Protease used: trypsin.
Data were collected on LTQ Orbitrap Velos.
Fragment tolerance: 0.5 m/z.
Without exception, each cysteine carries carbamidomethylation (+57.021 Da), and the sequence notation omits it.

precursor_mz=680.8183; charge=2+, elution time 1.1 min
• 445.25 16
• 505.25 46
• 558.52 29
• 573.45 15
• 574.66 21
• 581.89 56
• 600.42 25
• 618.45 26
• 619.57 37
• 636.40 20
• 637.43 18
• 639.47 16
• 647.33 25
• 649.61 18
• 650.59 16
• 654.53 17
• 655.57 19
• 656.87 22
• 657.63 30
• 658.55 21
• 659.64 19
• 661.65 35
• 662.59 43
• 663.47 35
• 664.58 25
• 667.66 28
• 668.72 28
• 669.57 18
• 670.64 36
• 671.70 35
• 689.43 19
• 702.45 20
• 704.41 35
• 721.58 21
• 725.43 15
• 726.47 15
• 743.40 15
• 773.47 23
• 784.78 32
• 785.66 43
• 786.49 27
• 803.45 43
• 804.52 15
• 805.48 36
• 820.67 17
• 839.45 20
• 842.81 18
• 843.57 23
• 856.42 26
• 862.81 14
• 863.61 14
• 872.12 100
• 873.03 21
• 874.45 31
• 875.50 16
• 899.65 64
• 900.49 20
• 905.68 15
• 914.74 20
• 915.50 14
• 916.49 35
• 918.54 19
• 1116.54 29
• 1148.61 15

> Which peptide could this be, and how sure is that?
DEAELNALWDGK
ID confidence: 0.99
Also possible: nothing close

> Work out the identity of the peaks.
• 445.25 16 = b4+
• 505.25 46 = y4+
• 558.52 29 = unassigned
• 573.45 15 = unassigned
• 574.66 21 = unassigned
• 581.89 56 = unassigned
• 600.42 25 = unassigned
• 618.45 26 = y5+
• 619.57 37 = unassigned
• 636.40 20 = unassigned
• 637.43 18 = unassigned
• 639.47 16 = unassigned
• 647.33 25 = unassigned
• 649.61 18 = unassigned
• 650.59 16 = unassigned
• 654.53 17 = unassigned
• 655.57 19 = unassigned
• 656.87 22 = unassigned
• 657.63 30 = unassigned
• 658.55 21 = unassigned
• 659.64 19 = unassigned
• 661.65 35 = unassigned
• 662.59 43 = unassigned
• 663.47 35 = unassigned
• 664.58 25 = unassigned
• 667.66 28 = unassigned
• 668.72 28 = unassigned
• 669.57 18 = unassigned
• 670.64 36 = unassigned
• 671.70 35 = unassigned
• 689.43 19 = y6+
• 702.45 20 = unassigned
• 704.41 35 = unassigned
• 721.58 21 = unassigned
• 725.43 15 = unassigned
• 726.47 15 = unassigned
• 743.40 15 = b7+
• 773.47 23 = unassigned
• 784.78 32 = unassigned
• 785.66 43 = unassigned
• 786.49 27 = unassigned
• 803.45 43 = y7+
• 804.52 15 = y7+ 13C
• 805.48 36 = unassigned
• 820.67 17 = unassigned
• 839.45 20 = unassigned
• 842.81 18 = unassigned
• 843.57 23 = unassigned
• 856.42 26 = b8+
• 862.81 14 = unassigned
• 863.61 14 = unassigned
• 872.12 100 = unassigned
• 873.03 21 = unassigned
• 874.45 31 = unassigned
• 875.50 16 = unassigned
• 899.65 64 = unassigned
• 900.49 20 = unassigned
• 905.68 15 = unassigned
• 914.74 20 = unassigned
• 915.50 14 = unassigned
• 916.49 35 = y8+
• 918.54 19 = unassigned
• 1116.54 29 = y10+
• 1148.61 15 = unassigned